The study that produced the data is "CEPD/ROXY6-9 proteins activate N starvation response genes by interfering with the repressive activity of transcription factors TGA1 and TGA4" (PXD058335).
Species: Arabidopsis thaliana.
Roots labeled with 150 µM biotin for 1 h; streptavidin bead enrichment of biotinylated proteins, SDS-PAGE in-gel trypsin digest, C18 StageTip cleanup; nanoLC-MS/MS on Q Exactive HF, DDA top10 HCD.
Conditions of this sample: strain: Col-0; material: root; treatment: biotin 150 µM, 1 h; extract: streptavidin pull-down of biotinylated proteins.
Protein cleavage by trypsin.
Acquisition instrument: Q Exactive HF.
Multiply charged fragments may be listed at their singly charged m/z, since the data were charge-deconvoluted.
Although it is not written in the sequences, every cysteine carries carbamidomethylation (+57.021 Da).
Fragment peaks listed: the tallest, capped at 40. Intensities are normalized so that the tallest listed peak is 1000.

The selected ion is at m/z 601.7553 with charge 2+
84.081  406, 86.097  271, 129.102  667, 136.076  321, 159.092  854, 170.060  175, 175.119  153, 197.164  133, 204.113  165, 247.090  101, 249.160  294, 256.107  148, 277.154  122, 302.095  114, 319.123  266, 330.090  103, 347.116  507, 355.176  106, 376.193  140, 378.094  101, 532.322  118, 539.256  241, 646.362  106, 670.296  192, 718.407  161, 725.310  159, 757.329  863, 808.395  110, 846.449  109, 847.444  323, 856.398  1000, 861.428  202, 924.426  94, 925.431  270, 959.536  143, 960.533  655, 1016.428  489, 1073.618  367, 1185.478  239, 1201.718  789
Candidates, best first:
  WCVSMYGSGR 0.99
Chemical formula: C51H75N15O15S2 | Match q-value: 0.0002 | Neutral mass: 1201.496 Da
Identified fragments: 136.076: imm. Y, 159.092: imm. W, 175.119: y1+, 319.123: a2+, 347.116: b2+, 376.193: y4+, 539.256: y5+, 670.296: y6+, 757.329: y7+, 856.398: y8+, 1016.428: y9+